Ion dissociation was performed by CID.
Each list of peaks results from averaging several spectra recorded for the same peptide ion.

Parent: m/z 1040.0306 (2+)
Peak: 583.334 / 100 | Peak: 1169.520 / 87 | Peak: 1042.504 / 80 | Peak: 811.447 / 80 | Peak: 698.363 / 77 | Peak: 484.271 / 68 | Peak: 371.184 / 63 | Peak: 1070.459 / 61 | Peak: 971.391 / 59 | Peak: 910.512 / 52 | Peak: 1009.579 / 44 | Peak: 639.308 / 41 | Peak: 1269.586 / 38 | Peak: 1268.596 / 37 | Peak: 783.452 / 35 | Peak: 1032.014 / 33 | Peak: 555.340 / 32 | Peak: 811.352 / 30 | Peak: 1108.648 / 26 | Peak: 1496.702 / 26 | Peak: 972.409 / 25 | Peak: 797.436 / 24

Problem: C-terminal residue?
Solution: Lysine, symbol K.

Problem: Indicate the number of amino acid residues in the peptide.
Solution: 19 residues long.

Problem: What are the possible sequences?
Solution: LQELVN[Deamidated]LVVVC[Carbamidomethyl]GDHGNPSK
Estimated confidence: 99%

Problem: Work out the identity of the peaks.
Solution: 583.334 b5, 1169.520 y11, 811.447 b7, 698.363 b6, 484.271 b4, 371.184 b3, 1070.459 y10, 971.391 y9, 910.512 b8, 1009.579 b9, 639.308 y6, 1269.586 y12 M+1, 1268.596 y12, 783.452 a7, 555.340 a5, 811.352 y8, 1108.648 b10, 1496.702 y14, 972.409 y9 M+1

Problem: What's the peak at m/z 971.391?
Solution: The signal at m/z 971.391 corresponds to y9, namely the last 9 residues (CGDHGNPSK), charge 1+.

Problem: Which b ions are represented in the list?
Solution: b3, b4, b5, b6, b7, b8, b9 and b10.